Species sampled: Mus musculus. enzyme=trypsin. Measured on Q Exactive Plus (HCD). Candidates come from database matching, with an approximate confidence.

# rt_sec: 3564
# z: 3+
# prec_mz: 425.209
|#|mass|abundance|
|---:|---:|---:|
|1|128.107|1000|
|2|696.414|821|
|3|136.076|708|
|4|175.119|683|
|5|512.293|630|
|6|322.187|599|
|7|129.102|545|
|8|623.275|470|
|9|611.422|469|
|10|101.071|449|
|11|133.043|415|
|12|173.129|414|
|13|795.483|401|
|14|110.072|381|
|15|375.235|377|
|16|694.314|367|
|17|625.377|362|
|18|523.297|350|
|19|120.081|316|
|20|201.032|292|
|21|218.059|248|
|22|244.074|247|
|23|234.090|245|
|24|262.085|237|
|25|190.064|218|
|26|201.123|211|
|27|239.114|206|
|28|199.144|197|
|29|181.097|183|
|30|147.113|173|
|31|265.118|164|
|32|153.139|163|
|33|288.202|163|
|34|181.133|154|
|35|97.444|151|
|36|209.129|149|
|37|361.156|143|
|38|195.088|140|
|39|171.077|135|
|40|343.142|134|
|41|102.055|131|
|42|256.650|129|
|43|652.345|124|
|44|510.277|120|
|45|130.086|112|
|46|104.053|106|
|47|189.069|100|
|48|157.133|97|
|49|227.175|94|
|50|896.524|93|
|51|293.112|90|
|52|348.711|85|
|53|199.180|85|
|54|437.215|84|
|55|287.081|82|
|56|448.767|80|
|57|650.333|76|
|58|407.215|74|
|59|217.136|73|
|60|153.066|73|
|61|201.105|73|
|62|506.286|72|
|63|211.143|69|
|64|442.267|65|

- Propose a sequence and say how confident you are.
  GC[Carbamidomethyl]C[Carbamidomethyl]TVALHSIR (confidence 99%)

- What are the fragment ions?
  110.07: imm. H; 133.04: imm. C(cam); 175.12: y1+; 190.06: a2+; 218.06: b2+; 256.65: y4++; 288.20: y2+; 322.19: internal ALH; 343.14: internal C[Carbamidomethyl]TV-H2O; 348.71: y6++; 361.16: internal C[Carbamidomethyl]TV; 375.24: y3+; 448.77: y8++; 512.29: y4+; 625.38: y5+; 696.41: y6+; 795.48: y7+; 896.52: y8+